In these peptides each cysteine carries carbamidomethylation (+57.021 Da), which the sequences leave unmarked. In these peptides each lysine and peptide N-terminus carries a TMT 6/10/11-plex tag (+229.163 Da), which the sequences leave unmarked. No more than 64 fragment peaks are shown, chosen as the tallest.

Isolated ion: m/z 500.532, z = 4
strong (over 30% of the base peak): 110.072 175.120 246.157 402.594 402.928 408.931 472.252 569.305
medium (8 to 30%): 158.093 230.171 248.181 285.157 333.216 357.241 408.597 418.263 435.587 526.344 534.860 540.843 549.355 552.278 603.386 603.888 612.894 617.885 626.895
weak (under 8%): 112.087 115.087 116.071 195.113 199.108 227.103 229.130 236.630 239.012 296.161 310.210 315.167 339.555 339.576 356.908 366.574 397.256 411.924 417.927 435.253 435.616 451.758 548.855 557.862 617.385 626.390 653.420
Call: KNRAS[+79.9663]VHVPPEAR
Assignment confidence: high, 99%
Runners-up: n/a
Mods: phosphorylation on S5
Matched intensity: 46%
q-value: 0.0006
Protein match: Fibroblast growth factor receptor substrate 2 (Frs2, Q8C180)
Location: 207-219
Organism: Mus musculus
Observed mass: 1998.099 Da
Residues whose order the peaks leave open: K1-A4, S5-V8, P10-E11
Ion assignments:
- 110.072: imm H
- 569.305: y5
- 246.157: y2
- 175.120: y1
- 472.252: y4
- 230.171: intact tag
- 285.157: y5 2+
- 552.278: y5-NH3
- 158.093: y1-NH3
- 548.855: b6-H3PO4 2+
- 227.103: int PE
- 112.087: imm R-NH3
- 617.385: b7-H3PO4 2+
- 199.108: int PE-CO
- 236.630: y4 2+
- 229.130: y2-NH3
- 310.210: b4 3+
- 195.113: int PP

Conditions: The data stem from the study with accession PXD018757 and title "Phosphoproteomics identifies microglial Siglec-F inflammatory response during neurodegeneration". The sample originates from Mus musculus. Experimental condition: method: TMT labelled, phosphopeptide enrichment, LC-MS/MS. Cleavage enzyme: trypsin. The spectra were recorded with HCD fragmentation.